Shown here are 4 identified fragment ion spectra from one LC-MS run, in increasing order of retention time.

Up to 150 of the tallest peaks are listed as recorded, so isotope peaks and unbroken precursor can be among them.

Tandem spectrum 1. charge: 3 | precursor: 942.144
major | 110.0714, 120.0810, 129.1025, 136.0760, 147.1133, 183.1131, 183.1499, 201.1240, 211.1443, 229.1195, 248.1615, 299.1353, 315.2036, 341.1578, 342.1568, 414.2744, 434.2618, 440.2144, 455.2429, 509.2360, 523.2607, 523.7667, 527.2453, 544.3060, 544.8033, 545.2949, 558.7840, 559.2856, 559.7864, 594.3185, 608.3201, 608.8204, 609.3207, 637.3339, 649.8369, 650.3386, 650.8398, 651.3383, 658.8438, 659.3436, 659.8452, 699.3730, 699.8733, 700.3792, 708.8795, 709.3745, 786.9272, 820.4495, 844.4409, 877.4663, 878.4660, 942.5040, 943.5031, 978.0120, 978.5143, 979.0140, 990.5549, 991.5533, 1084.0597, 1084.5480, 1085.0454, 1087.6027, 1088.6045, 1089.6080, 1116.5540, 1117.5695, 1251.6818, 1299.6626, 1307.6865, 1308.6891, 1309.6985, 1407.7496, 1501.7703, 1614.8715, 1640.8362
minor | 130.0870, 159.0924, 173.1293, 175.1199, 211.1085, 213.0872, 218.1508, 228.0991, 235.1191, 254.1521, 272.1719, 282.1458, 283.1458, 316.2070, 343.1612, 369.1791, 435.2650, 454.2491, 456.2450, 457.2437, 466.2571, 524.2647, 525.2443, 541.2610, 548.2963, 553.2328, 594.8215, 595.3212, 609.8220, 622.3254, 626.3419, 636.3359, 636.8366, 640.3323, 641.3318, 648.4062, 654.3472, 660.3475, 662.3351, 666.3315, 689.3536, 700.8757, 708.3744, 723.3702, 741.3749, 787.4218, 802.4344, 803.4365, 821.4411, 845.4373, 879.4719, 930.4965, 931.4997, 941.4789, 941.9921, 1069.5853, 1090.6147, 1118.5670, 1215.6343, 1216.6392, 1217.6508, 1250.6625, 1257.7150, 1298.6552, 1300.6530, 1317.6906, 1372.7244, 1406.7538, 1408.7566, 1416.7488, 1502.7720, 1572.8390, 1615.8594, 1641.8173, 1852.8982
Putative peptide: EVASGTIPDPGWIEDSGEVTKLEVPAK (0.90)
Elemental formula: C125H198N30O44 | Explained intensity: 19% | Bond coverage: 11 of 26 | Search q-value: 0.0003 | Precursor neutral mass: 2823.410 Da
Peak identities: y3 at 315.2036 | y18 2+ at 978.0120 | a2 at 201.1240 | y18 2+ iso1 at 978.5143 | y20 2+ at 1084.0597 | y18 2+ iso2 at 979.0140 | y1-H2O at 129.1025 | y1 at 147.1133 | y8-H2O 2+ at 434.2618 | b2 at 229.1195 | b6-H2O at 527.2453 | y14 at 1501.7703 | y15 at 1614.8715 | y4 at 414.2744 | b3-H2O at 282.1458 | y13 at 1372.7244 | b7-H2O at 640.3323 | y12 at 1257.7150 | b4-H2O at 369.1791 | y25 2+ at 1298.6552 | Imm-W at 159.0924 | y14 iso1 at 1502.7720 | y1-NH3 at 130.0870 | b2-H2O at 211.1085 | y3 iso1 at 316.2070 | y2 at 218.1508
Another precursor seems to contribute: FGHLPHLQDAVTVVGYPLGGDTISVTK/3 at m/z 941.17, with y2 at 248.1615 | b3 at 342.1568 | b4 at 455.2429 | b6 at 689.3536 | b7 at 802.4344 | y8 at 820.4495 | y9 at 877.4663 | b8 at 930.4965 | y10 at 990.5549 | y11 at 1087.6027 | b11 at 1215.6343 | y12 at 1250.6625 | y13 at 1307.6865 | y14 at 1406.7538

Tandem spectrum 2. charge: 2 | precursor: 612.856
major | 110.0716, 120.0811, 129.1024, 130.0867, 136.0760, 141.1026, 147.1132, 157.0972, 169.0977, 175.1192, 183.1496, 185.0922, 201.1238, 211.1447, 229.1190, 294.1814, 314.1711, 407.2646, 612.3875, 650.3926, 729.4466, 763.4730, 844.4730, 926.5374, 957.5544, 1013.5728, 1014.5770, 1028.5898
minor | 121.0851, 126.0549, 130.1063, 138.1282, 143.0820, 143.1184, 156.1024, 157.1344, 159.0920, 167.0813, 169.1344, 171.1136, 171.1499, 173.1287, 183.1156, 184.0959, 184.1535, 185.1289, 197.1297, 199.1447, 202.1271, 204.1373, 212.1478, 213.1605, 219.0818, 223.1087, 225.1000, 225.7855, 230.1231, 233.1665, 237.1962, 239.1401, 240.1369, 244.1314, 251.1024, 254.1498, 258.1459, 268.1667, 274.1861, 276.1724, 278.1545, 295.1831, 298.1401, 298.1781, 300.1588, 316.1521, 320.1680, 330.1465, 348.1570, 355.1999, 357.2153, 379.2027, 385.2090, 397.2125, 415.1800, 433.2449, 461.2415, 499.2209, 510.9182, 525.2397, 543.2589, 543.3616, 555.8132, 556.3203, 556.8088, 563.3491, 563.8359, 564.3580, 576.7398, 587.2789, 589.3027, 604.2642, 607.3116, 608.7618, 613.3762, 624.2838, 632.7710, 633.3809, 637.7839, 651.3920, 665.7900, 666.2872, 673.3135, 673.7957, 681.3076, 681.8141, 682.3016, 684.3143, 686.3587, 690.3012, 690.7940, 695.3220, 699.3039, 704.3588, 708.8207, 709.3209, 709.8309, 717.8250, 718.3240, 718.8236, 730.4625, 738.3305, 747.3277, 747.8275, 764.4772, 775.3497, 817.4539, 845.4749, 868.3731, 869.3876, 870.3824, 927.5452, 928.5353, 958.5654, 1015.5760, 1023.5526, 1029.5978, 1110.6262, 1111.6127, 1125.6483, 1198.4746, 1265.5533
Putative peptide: VPAIDWGVIVR (0.90)
Elemental formula: C58H93N15O14 | Explained intensity: 10% | Bond coverage: 8 of 10 | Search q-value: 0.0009 | Precursor neutral mass: 1223.697 Da
Peak identities: y9 at 1028.5898 | y6 at 729.4466 | y7 at 844.4730 | y1 at 175.1192 | y8 at 957.5544 | b3 at 268.1667 | b2 at 197.1297 | a2 at 169.1344 | y9 iso1 at 1029.5978 | y5 at 543.3616 | y7 iso1 at 845.4749 | y10 at 1125.6483 | y8 iso1 at 958.5654 | Imm-W at 159.0920 | y2 at 274.1861
Another precursor seems to contribute: LPSYLSGVLFK/2 at m/z 612.36, with y1 at 147.1132 | b2 at 211.1447 | y2 at 294.1814 | b3 at 298.1781 | y3 at 407.2646 | b4 at 461.2415 | y6 at 650.3926 | y7 at 763.4730 | b8 at 817.4539 | y8 at 926.5374 | y9 at 1013.5728 | y10 at 1110.6262

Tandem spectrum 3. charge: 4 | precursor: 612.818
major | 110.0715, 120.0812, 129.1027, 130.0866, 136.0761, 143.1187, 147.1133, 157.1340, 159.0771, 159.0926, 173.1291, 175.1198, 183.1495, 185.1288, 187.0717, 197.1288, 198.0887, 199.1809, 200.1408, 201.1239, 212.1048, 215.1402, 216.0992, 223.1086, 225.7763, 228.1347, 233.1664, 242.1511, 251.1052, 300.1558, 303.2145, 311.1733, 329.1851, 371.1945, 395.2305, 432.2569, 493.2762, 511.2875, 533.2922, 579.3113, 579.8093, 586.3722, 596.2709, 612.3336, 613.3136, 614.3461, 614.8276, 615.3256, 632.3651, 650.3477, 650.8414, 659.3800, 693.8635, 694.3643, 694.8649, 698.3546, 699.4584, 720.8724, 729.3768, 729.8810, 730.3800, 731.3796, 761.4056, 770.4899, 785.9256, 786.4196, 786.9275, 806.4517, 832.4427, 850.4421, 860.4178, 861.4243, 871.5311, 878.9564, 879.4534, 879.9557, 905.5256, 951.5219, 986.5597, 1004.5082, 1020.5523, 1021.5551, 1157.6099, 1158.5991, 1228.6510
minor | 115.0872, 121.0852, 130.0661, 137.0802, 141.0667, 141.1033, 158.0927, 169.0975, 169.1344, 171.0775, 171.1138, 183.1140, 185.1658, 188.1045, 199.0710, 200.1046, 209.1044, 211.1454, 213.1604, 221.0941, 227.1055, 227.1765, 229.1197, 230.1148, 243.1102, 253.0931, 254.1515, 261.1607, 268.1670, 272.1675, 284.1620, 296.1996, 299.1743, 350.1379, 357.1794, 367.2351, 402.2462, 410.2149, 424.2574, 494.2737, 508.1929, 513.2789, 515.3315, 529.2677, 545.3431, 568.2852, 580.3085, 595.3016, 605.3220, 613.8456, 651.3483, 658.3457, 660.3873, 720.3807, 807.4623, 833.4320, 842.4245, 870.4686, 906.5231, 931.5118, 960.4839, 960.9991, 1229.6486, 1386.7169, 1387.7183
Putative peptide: QSIISYGELASAAHDVFNLEKR (0.99)
Elemental formula: C108H170N30O35 | Explained intensity: 64% | Bond coverage: 19 of 21 | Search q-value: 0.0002 | Precursor neutral mass: 2447.243 Da
Peak identities: Imm-Y at 136.0761 | Imm-F at 120.0812 | Imm-H at 110.0715 | SY-CO internal at 223.1086 | y13 2+ at 729.3768 | y13 2+ iso1 at 729.8810 | y12 2+ at 693.8635 | y8 at 1020.5523 | y16 2+ iso1 at 879.4534 | y1 at 175.1198 | y12 2+ iso1 at 694.3643 | LA-CO internal at 157.1340 | y16 2+ at 878.9564 | y9 2+ at 579.3113 | SI internal at 201.1239 | GEL internal at 300.1558 | y14 2+ at 785.9256 | LA internal at 185.1288 | y9 at 1157.6099 | y6 at 806.4517 | y7 at 905.5256 | y13 2+ iso2 at 730.3800 | b3-H2O at 311.1733 | SI-CO internal at 173.1291 | y2 at 303.2145 | GE internal at 187.0717 | y9 2+ iso1 at 579.8093 | b8-H2O at 860.4178 | y8 iso1 at 1021.5551 | AS internal at 159.0771 | II-CO internal at 199.1809 | y11 2+ at 650.3477 | y10 2+ at 614.8276 | b3 at 329.1851 | b5-H2O at 511.2875 | b2-H2O at 198.0887 | y10 2+ iso1 at 615.3256 | y12 2+ iso2 at 694.8649 | NL internal at 228.1347 | b2 at 216.0992 | b8-H2O iso1 at 861.4243 | y10 at 1228.6510 | SY internal at 251.1052 | ASA-H2O internal at 212.1048 | y16 2+ iso2 at 879.9557 | y13-NH3 2+ at 720.8724 | y15 2+ at 850.4421 | y5 at 659.3800 | GELA internal at 371.1945 | NL-CO internal at 200.1408 | y3 at 432.2569 | II internal at 227.1765 | SI-H2O internal at 183.1140 | y6 iso1 at 807.4623 | y9 2+ iso2 at 580.3085 | ASA internal at 230.1148 | YGE internal at 350.1379 | HD internal at 253.0931 | y7 iso1 at 906.5231 | b4-H2O at 424.2574 | y13-H2O 2+ at 720.3807 | NLE internal at 357.1794 | Imm-Y iso1 at 137.0802 | y17 2+ at 960.4839 | AH internal at 209.1044 | a2 at 188.1045 | y12 at 1386.7169 | y12 iso1 at 1387.7183 | YG internal at 221.0941 | y10 iso1 at 1229.6486 | b2-NH3 at 199.0710 | AS-H2O internal at 141.0667 | y4 at 545.3431 | y5 iso1 at 660.3873 | Imm-F iso1 at 121.0852 | y1-NH3 at 158.0927

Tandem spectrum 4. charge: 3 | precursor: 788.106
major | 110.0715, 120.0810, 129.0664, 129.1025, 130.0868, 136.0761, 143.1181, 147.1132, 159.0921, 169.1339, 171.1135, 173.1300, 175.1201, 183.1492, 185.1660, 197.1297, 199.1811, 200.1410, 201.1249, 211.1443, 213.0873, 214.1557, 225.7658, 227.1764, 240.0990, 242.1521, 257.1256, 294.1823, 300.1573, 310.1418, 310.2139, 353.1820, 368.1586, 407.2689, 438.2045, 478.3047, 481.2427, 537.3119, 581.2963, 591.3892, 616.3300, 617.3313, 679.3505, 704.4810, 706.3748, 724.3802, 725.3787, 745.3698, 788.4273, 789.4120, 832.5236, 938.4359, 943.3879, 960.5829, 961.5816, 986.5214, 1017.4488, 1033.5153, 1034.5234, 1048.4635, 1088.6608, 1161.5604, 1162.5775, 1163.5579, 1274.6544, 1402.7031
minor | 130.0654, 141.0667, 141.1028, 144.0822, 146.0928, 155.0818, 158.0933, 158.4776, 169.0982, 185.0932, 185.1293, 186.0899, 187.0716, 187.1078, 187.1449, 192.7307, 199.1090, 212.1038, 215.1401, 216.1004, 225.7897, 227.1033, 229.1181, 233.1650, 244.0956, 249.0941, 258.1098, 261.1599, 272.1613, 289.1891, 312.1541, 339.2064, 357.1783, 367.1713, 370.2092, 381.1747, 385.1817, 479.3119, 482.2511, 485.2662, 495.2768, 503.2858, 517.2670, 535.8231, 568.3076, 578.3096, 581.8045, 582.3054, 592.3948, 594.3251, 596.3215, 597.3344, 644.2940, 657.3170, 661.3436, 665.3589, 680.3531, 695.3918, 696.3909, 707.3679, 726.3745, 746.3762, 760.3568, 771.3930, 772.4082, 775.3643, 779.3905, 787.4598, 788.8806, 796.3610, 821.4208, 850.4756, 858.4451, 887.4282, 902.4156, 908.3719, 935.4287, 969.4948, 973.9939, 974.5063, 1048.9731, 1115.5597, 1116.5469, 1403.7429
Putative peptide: ILMHTQPPDAGLQQQILAIFK (0.99)
Elemental formula: C108H176N28O29S | Explained intensity: 37% | Bond coverage: 16 of 20 | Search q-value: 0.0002 | Precursor neutral mass: 2361.296 Da
Peak identities: Imm-F at 120.0810 | y1-H2O at 129.1025 | b6 at 724.3802 | y1 at 147.1132 | Imm-H at 110.0715 | y2 at 294.1823 | b11 at 1161.5604 | y5 at 591.3892 | y4 at 478.3047 | b6-H2O at 706.3748 | y1-NH3 at 130.0868 | PPD internal at 310.1418 | a2 at 199.1811 | AGL internal at 242.1521 | y8 at 960.5829 | b9 at 1033.5153 | y6 at 704.4810 | b12 at 1274.6544 | y3 at 407.2689 | y7 at 832.5236 | b6 iso1 at 725.3787 | b11 2+ at 581.2963 | y9 at 1088.6608 | b2 at 227.1764 | b13 at 1402.7031 | y8 iso1 at 961.5816 | b5 at 596.3215 | a6 at 696.3909 | b6-NH3 at 707.3679 | DAG internal at 244.0956 | y4 iso1 at 479.3119 | QQQ internal at 385.1817 | b9 2+ at 517.2670 | b5-H2O at 578.3096 | b4 at 495.2768 | b7 at 821.4208 | y5 iso1 at 592.3948 | HTQ internal at 367.1713 | DAGL internal at 357.1783 | LQQ internal at 370.2092

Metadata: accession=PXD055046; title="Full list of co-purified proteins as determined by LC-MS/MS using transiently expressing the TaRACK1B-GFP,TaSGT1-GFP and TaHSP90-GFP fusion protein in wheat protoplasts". Sampled organism(s): Triticum aestivum. The peptides come from proteins digested with trypsin. Method used for fragmentation: HCD.